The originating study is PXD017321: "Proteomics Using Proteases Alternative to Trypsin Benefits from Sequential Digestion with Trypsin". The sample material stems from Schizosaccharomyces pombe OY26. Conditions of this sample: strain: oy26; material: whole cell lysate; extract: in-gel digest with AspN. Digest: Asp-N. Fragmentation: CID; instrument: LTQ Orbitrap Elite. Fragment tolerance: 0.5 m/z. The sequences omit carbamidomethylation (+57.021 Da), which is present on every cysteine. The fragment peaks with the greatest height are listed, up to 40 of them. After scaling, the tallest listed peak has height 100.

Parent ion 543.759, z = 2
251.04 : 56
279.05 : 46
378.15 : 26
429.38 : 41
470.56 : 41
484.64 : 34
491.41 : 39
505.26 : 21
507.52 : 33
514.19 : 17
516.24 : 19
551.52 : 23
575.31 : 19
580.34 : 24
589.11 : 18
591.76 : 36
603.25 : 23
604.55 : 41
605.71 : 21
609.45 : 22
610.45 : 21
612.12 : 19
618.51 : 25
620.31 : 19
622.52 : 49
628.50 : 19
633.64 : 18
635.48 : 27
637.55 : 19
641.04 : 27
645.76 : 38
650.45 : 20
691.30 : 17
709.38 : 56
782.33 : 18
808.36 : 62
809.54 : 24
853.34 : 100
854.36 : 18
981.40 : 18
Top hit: DYVEQFAKS (99%)
Mods: none | Chemical formula: C49H71N11O17 | Protein match: Ubiquitin-conjugating enzyme E2 14 (ubc14, Q9UTN8) | Location: 147-155
Labelled peaks:
251.04 : 56 <a2>
279.05 : 46 <b2>
378.15 : 26 <b3>
429.38 : 41 <none>
470.56 : 41 <none>
484.64 : 34 <none>
491.41 : 39 <b8^2+>
505.26 : 21 <none>
507.52 : 33 <none>
514.19 : 17 <none>
516.24 : 19 <none>
551.52 : 23 <none>
575.31 : 19 <none>
580.34 : 24 <y5>
589.11 : 18 <none>
591.76 : 36 <none>
603.25 : 23 <none>
604.55 : 41 <none>
605.71 : 21 <none>
609.45 : 22 <none>
610.45 : 21 <none>
612.12 : 19 <none>
618.51 : 25 <none>
620.31 : 19 <none>
622.52 : 49 <none>
628.50 : 19 <none>
633.64 : 18 <none>
635.48 : 27 <none>
637.55 : 19 <none>
641.04 : 27 <none>
645.76 : 38 <none>
650.45 : 20 <none>
691.30 : 17 <y6-H2O>
709.38 : 56 <y6>
782.33 : 18 <b6>
808.36 : 62 <y7>
809.54 : 24 <y7 iso1>
853.34 : 100 <b7>
854.36 : 18 <b7 iso1>
981.40 : 18 <b8>